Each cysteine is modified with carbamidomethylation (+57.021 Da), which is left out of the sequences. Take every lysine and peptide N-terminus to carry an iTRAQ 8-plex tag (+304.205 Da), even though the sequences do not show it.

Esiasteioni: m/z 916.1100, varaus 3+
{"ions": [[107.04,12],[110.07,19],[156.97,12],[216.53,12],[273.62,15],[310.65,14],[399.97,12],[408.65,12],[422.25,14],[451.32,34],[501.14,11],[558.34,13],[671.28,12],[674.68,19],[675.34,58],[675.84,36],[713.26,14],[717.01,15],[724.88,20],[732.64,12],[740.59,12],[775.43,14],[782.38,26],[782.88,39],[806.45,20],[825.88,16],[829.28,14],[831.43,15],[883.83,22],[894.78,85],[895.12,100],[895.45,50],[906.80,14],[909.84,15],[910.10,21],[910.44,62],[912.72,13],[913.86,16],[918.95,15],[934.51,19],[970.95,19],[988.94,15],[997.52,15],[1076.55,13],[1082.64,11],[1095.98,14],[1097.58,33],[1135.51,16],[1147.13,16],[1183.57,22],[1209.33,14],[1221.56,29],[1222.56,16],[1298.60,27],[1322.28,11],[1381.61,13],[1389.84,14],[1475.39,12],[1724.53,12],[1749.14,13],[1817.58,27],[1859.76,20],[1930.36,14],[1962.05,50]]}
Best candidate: S(+79.97)GDEESSDEQDWNKK
Match probability: 90%
Share of listed intensity explained: 23%
Bonds covered: 5 of 14
Precursor neutral mass: 2745.308 Da
Ion assignments:
p-H2O^3 910.44
b4-H3PO4 675.34
b10-H3PO4^2 675.84
y1 451.32
y5 1298.60
b11^2 782.38
y4 1183.57
b10^2 724.88
y3 997.52
b7 1076.55
a2 501.14

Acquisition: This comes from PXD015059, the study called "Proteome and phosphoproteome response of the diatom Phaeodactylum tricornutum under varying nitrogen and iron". Source organism: Phaeodactylum tricornutum. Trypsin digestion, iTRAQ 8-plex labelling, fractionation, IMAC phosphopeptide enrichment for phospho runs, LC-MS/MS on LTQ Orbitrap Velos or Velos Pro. The sample: material: cells; fraction: fraction 1. Measurements were performed with LTQ Orbitrap Velos as the instrument. Expect fragment mass errors of up to 0.5 m/z.